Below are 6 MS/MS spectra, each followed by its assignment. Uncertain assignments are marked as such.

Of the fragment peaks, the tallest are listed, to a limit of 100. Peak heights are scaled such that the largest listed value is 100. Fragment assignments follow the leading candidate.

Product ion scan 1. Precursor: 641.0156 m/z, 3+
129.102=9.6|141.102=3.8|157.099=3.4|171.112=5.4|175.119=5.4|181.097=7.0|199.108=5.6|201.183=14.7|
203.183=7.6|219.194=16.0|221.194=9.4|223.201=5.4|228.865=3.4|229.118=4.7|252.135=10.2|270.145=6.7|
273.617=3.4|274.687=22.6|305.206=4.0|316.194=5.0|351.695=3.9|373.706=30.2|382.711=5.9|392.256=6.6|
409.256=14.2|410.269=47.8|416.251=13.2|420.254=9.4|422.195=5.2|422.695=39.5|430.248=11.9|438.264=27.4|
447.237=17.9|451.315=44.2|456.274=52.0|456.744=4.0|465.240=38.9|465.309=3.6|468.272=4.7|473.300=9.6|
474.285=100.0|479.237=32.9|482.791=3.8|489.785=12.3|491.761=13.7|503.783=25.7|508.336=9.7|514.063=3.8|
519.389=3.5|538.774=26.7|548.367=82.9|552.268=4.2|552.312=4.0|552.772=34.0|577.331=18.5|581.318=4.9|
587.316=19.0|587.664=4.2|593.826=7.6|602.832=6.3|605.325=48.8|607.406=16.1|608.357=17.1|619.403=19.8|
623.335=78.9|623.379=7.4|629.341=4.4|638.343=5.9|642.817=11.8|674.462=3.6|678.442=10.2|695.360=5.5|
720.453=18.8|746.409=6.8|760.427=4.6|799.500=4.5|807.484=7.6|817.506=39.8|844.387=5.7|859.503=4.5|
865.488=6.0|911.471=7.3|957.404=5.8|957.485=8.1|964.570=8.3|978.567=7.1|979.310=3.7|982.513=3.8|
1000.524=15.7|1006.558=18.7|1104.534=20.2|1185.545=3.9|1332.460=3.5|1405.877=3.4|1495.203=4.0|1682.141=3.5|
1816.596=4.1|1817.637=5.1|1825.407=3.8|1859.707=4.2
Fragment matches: 451.315 [y1], 548.367 [y2], 274.687 [y2^2], 619.403 [y3], 720.453 [y4], 817.506 [y5], 409.256 [y5^2], 964.570 [y6], 482.791 [y6^2], 844.387 [b4], 422.695 [b4^2], 479.237 [b5^2], 1104.534 [b6], 552.772 [b6^2], 799.500 [y5-18], 316.194 [b3-98^2], 746.409 [b4-98], 373.706 [b4-98^2], 430.248 [b5-98^2], 1006.558 [b6-98], 503.783 [b6-98^2], 552.312 [b7-98^2], 602.832 [b8-98^2], 642.817 [b8-18^2], 608.357 [precursor-98^3], 171.112 [int(PT-28)], 181.097 [int(PT-18)], 199.108 [int(PT)], 229.118 [int(DI)], 252.135 [int(PTA-18)], 270.145 [int(PTA)], 305.206 [whole tag]
Shortlist:
1. [iTRAQ8plex]-RTS[Phospho]DIFPTAPK[iTRAQ8plex] (75%)
2. [iTRAQ8plex]-RT[Phospho]SDIFPTAPK[iTRAQ8plex] (25%)
Localization is not certain.

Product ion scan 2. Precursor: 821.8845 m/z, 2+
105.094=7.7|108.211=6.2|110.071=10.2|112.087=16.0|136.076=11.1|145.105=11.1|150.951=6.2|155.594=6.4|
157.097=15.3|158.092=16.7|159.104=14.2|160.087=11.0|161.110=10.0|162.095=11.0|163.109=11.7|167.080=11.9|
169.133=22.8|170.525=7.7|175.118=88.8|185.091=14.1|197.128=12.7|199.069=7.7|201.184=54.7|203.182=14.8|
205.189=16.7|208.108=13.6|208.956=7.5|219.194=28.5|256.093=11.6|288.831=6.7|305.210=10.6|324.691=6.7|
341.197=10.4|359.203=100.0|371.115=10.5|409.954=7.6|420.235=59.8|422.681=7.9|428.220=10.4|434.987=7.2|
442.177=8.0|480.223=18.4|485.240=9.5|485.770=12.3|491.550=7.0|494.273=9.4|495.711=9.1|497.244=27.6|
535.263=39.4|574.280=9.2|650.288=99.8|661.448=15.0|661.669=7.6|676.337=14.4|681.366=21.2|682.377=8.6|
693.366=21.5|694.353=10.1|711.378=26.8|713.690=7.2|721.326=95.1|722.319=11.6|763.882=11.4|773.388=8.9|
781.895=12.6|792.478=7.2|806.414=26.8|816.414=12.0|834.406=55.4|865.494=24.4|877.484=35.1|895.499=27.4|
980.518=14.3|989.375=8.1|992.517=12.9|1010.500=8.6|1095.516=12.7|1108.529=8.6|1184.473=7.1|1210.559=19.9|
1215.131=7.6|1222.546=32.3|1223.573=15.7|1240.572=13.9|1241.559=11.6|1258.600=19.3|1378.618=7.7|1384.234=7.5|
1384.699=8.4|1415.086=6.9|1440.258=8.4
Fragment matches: 175.118 [y1], 359.203 [y3], 497.244 [y9^2], 1108.529 [y10], 420.235 [b1], 535.263 [b2], 650.288 [b3], 721.326 [b4], 834.406 [b5], 158.092 [y1-17], 341.197 [y3-18], 428.220 [y4-98], 711.378 [y7-98], 895.499 [y9-98], 1010.500 [y10-98], 816.414 [b5-18], 806.414 [a5], 157.097 [int(PS-28)], 167.080 [int(PS-18)], 169.133 [int(PV-28)], 185.091 [int(PS)], 197.128 [int(PV)], 112.087 [R-17 immonium], 305.210 [whole tag], 722.319 [b4 isotope]
Shortlist:
1. [iTRAQ8plex]-DDDALPVSS[Phospho]PSR (95%)
Precursor error: -0.6 ppm
Share of listed intensity explained: 50%
Residues the ladder does not order: P6-S9, P10-S11

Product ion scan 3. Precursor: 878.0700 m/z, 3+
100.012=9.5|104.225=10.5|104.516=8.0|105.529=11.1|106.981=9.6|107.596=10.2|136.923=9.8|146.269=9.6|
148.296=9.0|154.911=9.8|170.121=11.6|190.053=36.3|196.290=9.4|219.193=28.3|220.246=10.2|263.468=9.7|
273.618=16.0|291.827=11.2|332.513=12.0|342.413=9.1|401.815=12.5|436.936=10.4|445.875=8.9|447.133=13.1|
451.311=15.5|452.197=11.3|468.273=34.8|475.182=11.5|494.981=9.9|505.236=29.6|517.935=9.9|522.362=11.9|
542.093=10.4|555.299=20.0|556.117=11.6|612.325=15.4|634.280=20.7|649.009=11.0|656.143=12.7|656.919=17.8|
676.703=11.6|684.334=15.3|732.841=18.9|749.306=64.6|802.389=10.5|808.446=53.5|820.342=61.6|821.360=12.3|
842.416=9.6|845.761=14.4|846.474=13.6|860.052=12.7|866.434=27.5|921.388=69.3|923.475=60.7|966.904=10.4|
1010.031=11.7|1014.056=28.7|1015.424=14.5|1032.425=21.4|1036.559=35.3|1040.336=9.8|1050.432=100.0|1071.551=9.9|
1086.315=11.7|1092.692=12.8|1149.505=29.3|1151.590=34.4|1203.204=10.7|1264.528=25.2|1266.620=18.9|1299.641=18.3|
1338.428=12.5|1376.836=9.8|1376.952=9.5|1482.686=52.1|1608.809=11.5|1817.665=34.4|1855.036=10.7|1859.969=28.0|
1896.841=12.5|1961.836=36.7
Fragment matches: 505.236 [y4], 634.280 [y5], 749.306 [y6], 820.342 [y7], 921.388 [y8], 1050.432 [y9], 1149.505 [y10], 1264.528 [y11], 468.273 [b1], 555.299 [b2], 612.325 [b3], 808.446 [b5], 923.475 [b6], 1036.559 [b7], 1151.590 [b8], 1266.620 [b9], 1482.686 [b11], 452.197 [y8-18^2], 1032.425 [y9-18], 447.133 [int(DDTD)]
Shortlist:
1. [iTRAQ8plex]-YSGPVDLDDTDVETADESNER picked at isotope +1 (99%)
Share of listed intensity explained: 47%
Residues the ladder does not order: P4-V5, S18-R21

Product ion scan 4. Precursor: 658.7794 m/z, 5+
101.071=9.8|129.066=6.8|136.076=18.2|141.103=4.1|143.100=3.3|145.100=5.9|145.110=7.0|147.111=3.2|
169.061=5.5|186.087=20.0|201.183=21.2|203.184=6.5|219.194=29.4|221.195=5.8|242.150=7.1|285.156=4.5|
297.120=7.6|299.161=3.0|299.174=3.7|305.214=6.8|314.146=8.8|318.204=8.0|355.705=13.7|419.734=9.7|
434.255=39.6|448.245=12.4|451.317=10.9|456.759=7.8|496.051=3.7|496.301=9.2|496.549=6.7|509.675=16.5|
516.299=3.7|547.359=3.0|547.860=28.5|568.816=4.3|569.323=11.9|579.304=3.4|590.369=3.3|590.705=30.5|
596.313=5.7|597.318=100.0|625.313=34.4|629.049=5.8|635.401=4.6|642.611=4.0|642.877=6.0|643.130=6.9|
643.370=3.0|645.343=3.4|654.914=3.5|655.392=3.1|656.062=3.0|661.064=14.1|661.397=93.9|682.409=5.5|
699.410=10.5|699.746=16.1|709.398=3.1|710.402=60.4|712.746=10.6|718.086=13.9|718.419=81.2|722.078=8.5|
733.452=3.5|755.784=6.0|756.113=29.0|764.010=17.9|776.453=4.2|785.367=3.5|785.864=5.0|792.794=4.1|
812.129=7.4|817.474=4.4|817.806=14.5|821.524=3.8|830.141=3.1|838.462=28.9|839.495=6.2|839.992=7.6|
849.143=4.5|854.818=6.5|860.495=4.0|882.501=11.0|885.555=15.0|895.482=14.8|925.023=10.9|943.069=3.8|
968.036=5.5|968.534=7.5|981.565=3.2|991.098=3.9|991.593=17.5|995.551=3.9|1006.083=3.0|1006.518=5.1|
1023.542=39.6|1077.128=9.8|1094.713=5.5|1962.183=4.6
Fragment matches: 451.317 [y1], 1094.713 [y4], 547.860 [y4^2], 764.010 [y5^2], 509.675 [y5^3], 821.524 [y6^2], 885.555 [y8^2], 590.705 [y8^3], 943.069 [y9^2], 629.049 [y9^3], 991.593 [y10^2], 661.397 [y10^3], 699.410 [y11^3], 1077.128 [y12^2], 718.419 [y12^3], 756.113 [y13^3], 817.806 [y15^3], 860.495 [y16^3], 434.255 [b1], 597.318 [b2], 710.402 [b3], 838.462 [b4], 895.482 [b5], 1023.542 [b6], 579.304 [b2-18], 1006.518 [b6-17], 569.323 [a2], 682.409 [a3], 995.551 [a6], 129.066 [int(GA)], 186.087 [int(QG)], 242.150 [int(LQ)], 285.156 [int(IGN)], 299.174 [int(LQG)], 314.146 [int(QGQ)], 101.071 [Q immonium], 136.076 [Y immonium], 305.214 [whole tag], 699.746 [y11^3 isotope]
Shortlist:
1. [iTRAQ8plex]-EYLQGQIGNPDGADK[iTRAQ8plex]PNK[iTRAQ8plex]K[iTRAQ8plex] picked at isotope +1 (98%)
Share of listed intensity explained: 65%
Residues the ladder does not order: G12-A13, P16-K18

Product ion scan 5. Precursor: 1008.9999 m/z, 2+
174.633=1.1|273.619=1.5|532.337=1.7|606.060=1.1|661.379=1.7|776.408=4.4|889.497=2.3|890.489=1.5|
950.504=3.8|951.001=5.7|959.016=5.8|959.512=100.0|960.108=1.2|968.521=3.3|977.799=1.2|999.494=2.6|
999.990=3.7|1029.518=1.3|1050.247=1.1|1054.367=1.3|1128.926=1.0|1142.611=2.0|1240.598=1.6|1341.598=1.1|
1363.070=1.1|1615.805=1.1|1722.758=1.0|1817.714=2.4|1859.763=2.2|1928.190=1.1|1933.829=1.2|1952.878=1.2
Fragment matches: no ion series assigned
Shortlist: unknown

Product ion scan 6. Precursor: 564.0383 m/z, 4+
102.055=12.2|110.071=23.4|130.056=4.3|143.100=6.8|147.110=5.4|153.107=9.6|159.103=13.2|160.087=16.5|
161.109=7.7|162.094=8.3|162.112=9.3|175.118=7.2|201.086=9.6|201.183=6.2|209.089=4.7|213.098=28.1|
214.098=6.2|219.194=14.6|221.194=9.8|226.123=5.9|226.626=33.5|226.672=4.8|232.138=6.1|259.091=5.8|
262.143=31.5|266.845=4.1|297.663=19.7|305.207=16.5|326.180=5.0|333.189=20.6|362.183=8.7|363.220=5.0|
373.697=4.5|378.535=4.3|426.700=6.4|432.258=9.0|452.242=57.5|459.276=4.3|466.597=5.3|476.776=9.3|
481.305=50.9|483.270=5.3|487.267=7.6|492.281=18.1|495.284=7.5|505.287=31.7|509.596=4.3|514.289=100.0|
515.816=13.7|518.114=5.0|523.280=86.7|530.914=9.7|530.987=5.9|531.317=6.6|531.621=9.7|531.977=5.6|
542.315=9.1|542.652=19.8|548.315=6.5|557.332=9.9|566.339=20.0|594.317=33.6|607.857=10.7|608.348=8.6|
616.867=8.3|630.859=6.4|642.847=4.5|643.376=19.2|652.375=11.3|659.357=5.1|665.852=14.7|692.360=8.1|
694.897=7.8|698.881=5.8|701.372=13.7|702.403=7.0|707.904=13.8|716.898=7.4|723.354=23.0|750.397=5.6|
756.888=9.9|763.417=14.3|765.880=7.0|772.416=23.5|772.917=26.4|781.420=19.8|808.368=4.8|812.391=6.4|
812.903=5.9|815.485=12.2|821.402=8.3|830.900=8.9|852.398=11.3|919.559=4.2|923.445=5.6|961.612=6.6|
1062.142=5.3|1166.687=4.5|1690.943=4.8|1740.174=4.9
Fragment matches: 175.118 [y1], 232.138 [y2], 333.189 [y3], 432.258 [y4], 961.612 [y6], 481.305 [y6^2], 665.852 [y9^2], 701.372 [y10^2], 765.880 [y11^2], 452.242 [b1], 523.280 [b2], 594.317 [b3], 723.354 [b4], 852.398 [b5], 923.445 [b6], 515.816 [y7-98^2], 616.867 [y9-98^2], 652.375 [y10-98^2], 692.360 [y10-18^2], 716.898 [y11-98^2], 756.888 [y11-18^2], 781.420 [y12-98^2], 821.402 [y12-18^2], 459.276 [b2-64], 659.357 [b4-64], 495.284 [a2], 102.055 [E immonium], 305.207 [whole tag]
Shortlist:
1. [iTRAQ8plex]-M[Oxidation]AAEEATTS[Phospho]PK[iTRAQ8plex]VTGR (98%)
Precursor error: -4.1 ppm
Share of listed intensity explained: 37%
Residues the ladder does not order: T7-S9, P10-K11

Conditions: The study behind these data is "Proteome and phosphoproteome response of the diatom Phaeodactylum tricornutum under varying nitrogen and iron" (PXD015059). The sample material stems from Phaeodactylum tricornutum. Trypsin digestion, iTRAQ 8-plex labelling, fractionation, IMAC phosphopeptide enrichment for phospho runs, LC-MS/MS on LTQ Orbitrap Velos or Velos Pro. MS/MS acquired on LTQ Orbitrap Velos.